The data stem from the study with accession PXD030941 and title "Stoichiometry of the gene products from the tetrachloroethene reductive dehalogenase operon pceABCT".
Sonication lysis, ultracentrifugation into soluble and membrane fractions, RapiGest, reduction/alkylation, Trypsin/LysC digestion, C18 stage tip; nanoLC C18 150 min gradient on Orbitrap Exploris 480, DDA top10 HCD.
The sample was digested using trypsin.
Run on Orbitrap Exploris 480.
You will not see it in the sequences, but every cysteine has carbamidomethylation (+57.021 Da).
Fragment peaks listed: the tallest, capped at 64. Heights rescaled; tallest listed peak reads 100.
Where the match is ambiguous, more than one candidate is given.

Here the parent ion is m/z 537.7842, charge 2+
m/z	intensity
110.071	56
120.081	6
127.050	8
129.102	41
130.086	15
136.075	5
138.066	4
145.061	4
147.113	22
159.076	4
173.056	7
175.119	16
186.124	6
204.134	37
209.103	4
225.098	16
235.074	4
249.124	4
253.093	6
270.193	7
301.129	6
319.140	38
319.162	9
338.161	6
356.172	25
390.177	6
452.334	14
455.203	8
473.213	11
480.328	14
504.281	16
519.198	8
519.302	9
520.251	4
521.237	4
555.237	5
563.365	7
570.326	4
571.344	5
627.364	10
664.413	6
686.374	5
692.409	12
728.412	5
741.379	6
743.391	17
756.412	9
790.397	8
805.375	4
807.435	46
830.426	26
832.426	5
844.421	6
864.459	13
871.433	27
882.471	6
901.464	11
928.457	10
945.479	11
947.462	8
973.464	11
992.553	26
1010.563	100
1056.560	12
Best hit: RLPIM[Oxidation]EN[Deamidated]GK, 99%
Molecular formula: C45H79N13O15S | Calculated mass: 1073.5539 Da | Share of listed intensity explained: 36% | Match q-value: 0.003 | Measured neutral mass: 1073.554 Da
Fragment matches: b(7)-CH4SO = 807.44, y(1)-H2O = 129.10, y(2) = 204.13, b(7) = 871.43, y(1) = 147.11, y(1)-NH3 = 130.09, b(4) = 480.33, a(4) = 452.33, b(8)-CH4SO = 864.46, b(6)-CH4SO = 692.41, b(8) = 928.46, b(5) = 627.36, b(6) = 756.41, y(3) = 319.16, b(2) = 270.19, b(5)-CH4SO = 563.37, y(7)-CH4SO = 741.38, y(2)-H2O = 186.12, a(6) = 728.41, y(7) = 805.38